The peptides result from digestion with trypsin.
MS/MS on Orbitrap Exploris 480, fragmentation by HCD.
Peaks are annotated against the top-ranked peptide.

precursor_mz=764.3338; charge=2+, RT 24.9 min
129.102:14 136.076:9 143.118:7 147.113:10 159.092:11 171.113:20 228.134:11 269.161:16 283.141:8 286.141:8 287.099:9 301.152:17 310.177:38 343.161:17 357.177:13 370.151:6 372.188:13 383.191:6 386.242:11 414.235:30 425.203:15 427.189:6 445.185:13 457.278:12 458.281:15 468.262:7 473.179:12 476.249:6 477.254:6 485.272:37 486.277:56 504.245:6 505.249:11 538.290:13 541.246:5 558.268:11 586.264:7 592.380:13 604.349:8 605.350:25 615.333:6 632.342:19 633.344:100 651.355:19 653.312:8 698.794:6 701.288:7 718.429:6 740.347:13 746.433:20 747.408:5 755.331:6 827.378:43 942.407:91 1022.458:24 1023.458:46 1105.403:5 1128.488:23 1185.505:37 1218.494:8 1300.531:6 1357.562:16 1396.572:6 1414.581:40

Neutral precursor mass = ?
Result 1526.653 Da; calc: (m/z − 1.00728) × 2.

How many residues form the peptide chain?
A total of 14 residues.

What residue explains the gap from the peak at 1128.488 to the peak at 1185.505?
The difference is 57.017, which corresponds to glycine (G), residue mass 57.021.

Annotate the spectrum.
{"y1 +K": 147.113, "y2 +Y": 310.177, "y3 +D": 425.203, "y4 +L": 538.290, "y5 +D": 653.312, "y6 +S": 740.347, "y7 +S": 827.378, "y8 +D": 942.407, "y9 +W": 1128.488, "y10 +G": 1185.505, "y11 +D": 1300.531, "y12 +G": 1357.562, "y13 +G": 1414.581, "b2 +IG": 171.113, "b3 +G": 228.134, "b4 +D": 343.161, "b6 +GW": 586.264, "b7 +D": 701.288, "b12": 1218.494, "y1-H2O": 129.102, "y13-H2O": 1396.572, "y13-H2O 2+": 698.794, "a2": 143.118, "a6": 558.268, "precursor-H2O 2+": 755.331, "int(GGDG)": 287.099, "Imm-Y": 136.076, "Imm-W": 159.092}

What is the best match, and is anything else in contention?
1. IGGDGWDSSDLDYK (prob. 99%)

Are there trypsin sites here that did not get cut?
Missed cleavages: none.